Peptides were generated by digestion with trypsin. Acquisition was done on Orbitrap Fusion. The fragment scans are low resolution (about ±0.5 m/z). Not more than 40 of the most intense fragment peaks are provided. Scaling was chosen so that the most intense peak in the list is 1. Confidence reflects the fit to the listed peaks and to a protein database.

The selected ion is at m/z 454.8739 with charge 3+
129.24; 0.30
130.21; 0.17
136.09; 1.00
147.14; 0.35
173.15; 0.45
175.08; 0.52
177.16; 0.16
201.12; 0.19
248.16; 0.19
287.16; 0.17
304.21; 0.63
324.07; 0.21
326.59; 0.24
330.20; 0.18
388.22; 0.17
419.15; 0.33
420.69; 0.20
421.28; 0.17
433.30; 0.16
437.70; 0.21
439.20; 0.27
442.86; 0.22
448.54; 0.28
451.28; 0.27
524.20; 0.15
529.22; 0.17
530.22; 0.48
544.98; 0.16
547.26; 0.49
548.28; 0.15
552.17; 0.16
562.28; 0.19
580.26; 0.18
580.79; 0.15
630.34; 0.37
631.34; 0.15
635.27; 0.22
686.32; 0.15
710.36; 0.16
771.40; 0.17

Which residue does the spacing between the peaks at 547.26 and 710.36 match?
That is a gap of 163.10, so it matches tyrosine (Y) (residue mass 163.06).

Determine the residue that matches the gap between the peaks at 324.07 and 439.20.
The observed gap, 115.13, agrees with the residue mass of aspartate (D), 115.03.

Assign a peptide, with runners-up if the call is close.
{"WHDLTYQDER": 0.99}

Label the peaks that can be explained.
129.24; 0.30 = unknown
130.21; 0.17 = unknown
136.09; 1.00 = immonium Y
147.14; 0.35 = unknown
173.15; 0.45 = unknown
175.08; 0.52 = y1
177.16; 0.16 = unknown
201.12; 0.19 = unknown
248.16; 0.19 = unknown
287.16; 0.17 = y2-NH3
304.21; 0.63 = y2
324.07; 0.21 = b2
326.59; 0.24 = unknown
330.20; 0.18 = unknown
388.22; 0.17 = unknown
419.15; 0.33 = y3
420.69; 0.20 = unknown
421.28; 0.17 = unknown
433.30; 0.16 = unknown
437.70; 0.21 = unknown
439.20; 0.27 = b3
442.86; 0.22 = unknown
448.54; 0.28 = unknown
451.28; 0.27 = unknown
524.20; 0.15 = unknown
529.22; 0.17 = y4-H2O
530.22; 0.48 = b8 2+
544.98; 0.16 = unknown
547.26; 0.49 = y4
548.28; 0.15 = y4 isotope
552.17; 0.16 = b4
562.28; 0.19 = unknown
580.26; 0.18 = unknown
580.79; 0.15 = unknown
630.34; 0.37 = unknown
631.34; 0.15 = unknown
635.27; 0.22 = b5-H2O
686.32; 0.15 = unknown
710.36; 0.16 = y5
771.40; 0.17 = unknown